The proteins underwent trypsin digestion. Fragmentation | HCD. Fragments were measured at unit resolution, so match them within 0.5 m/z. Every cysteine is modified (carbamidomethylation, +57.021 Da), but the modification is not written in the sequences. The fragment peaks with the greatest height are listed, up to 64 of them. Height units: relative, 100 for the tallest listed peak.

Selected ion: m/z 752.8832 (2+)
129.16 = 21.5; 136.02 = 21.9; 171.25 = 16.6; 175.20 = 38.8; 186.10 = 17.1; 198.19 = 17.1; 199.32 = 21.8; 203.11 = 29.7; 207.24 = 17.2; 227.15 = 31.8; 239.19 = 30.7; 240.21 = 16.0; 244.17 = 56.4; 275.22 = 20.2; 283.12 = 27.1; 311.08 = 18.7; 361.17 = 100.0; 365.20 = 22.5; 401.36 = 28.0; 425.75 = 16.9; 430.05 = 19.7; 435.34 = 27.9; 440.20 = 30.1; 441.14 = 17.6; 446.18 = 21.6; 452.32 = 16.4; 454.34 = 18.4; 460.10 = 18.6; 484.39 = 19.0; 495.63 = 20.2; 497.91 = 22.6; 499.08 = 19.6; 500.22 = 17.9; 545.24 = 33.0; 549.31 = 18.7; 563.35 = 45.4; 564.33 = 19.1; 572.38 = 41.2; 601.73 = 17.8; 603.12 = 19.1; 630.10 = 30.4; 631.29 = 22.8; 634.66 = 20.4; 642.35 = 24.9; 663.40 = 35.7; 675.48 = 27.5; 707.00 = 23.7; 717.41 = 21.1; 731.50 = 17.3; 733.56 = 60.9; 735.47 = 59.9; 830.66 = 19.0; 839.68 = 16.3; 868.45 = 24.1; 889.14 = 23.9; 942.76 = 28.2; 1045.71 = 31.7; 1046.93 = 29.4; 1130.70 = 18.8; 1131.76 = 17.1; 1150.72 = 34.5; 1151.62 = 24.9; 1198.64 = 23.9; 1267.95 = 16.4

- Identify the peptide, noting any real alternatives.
  IIQGGM[Oxidation]GVAVSDWR
Confidence: 0.99
Runners-up: nothing close

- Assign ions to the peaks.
    175.20 y1
  199.32 a2
  227.15 b2
  361.17 y2
  452.32 b5-NH3
  563.35 y4
  564.33 y4 iso1
  733.56 y6
  942.76 b10
  1150.72 y11
  1151.62 y11 iso1

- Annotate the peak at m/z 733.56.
  The signal at m/z 733.56 corresponds to y6, namely the last 6 residues (AVSDWR), charge 1+.

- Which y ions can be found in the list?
  y1, y2, y4, y6 and y11.

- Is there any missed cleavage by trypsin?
  Missed cleavages: none.